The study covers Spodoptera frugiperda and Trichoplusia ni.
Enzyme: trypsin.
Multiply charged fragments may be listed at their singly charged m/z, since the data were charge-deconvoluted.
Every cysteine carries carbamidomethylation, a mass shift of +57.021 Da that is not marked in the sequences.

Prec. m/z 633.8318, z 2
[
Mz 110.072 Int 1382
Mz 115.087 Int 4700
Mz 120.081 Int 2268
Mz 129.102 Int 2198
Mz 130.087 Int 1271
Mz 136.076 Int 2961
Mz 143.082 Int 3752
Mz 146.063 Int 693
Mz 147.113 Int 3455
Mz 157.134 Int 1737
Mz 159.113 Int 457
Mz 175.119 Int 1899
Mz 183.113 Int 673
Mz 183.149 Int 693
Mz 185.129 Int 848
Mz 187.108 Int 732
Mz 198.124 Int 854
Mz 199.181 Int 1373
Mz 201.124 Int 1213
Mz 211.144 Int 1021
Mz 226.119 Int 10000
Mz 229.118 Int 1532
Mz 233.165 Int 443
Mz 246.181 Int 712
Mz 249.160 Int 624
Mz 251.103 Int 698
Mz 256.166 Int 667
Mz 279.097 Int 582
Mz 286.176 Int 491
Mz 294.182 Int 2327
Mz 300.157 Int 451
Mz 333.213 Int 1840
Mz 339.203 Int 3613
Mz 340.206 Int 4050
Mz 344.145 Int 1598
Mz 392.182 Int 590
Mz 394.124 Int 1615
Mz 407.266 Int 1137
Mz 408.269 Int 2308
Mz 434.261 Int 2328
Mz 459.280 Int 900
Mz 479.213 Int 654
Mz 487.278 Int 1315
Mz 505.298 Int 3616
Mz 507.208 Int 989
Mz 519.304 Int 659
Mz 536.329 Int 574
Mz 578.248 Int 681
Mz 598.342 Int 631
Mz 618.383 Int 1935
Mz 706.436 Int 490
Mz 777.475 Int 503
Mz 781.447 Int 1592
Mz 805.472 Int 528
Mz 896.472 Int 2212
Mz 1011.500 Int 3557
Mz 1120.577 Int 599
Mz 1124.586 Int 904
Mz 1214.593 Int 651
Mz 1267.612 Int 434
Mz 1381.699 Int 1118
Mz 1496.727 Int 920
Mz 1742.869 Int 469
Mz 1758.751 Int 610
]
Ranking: {"AALDDYIATSVK": 0.99}
Formula: C56H91N13O20
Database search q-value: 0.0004
Species: Spodoptera frugiperda
Neutral mass: 1265.649 Da
Order taken from the database: none
Fragment annotation: 115.09 a(2)+, 143.08 b(2)+, 505.30 y(5)+, 1011.50 y(9)+, 147.11 y(1)+, 136.08 imm Y, 434.26 y(4)+, 896.47 y(8)+, 129.10 y(1)-H2O+, 618.38 y(6)+, 333.21 y(3)+, 394.12 internal-DDY, 344.15 internal-LDD, 781.45 y(7)+, 130.09 y(1)-NH3+, 507.21 internal-LDDY, 1124.59 y(10)+, 246.18 y(2)+, 256.17 b(3)+, 392.18 internal-DYI, 286.18 internal-IAT, 300.16 internal-ALD